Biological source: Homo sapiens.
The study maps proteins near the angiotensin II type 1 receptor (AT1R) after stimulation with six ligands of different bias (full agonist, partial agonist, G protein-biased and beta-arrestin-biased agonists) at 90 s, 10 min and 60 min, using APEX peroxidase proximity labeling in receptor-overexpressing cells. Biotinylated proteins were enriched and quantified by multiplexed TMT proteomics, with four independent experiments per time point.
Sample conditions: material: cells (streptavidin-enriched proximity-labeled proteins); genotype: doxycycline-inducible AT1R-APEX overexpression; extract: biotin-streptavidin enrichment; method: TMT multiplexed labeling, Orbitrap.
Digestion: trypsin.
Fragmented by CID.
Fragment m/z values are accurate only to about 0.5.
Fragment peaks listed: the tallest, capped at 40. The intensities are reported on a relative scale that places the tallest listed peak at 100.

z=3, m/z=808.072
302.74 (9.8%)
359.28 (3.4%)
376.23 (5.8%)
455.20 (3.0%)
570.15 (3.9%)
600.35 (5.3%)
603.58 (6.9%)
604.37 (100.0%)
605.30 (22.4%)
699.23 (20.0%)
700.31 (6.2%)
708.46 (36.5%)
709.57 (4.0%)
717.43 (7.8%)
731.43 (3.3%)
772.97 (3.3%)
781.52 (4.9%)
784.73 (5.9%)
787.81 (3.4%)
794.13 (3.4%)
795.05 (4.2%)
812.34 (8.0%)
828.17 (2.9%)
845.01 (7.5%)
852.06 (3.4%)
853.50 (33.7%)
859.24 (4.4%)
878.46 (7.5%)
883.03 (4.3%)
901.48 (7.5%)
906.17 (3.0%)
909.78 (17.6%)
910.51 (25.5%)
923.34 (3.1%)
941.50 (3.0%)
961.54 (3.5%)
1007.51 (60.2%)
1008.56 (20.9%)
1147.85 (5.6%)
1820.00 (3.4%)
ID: [TMT6plex]-ALWDYEPQNDDELPMK[TMT6plex], probability 0.90
Modifications: a TMT 6/10/11-plex tag on the N-terminus and a TMT 6/10/11-plex tag on K16; Backbone bonds with an ion: 7 of 15; Precursor neutral mass: 2421.194 Da; Specificity: one end was not made by the enzyme
Peaks accounted for: [(604.37, "y3"), (1007.51, "b6"), (708.46, "y10++"), (853.50, "b12++"), (605.30, "y3 iso1"), (1008.56, "b6 iso1"), (699.23, "y10-H2O++"), (909.78, "b13++"), (302.74, "y3++"), (717.43, "y4"), (878.46, "b5"), (376.23, "y1"), (600.35, "b3"), (961.54, "y6"), (731.43, "b10++"), (772.97, "y11++")]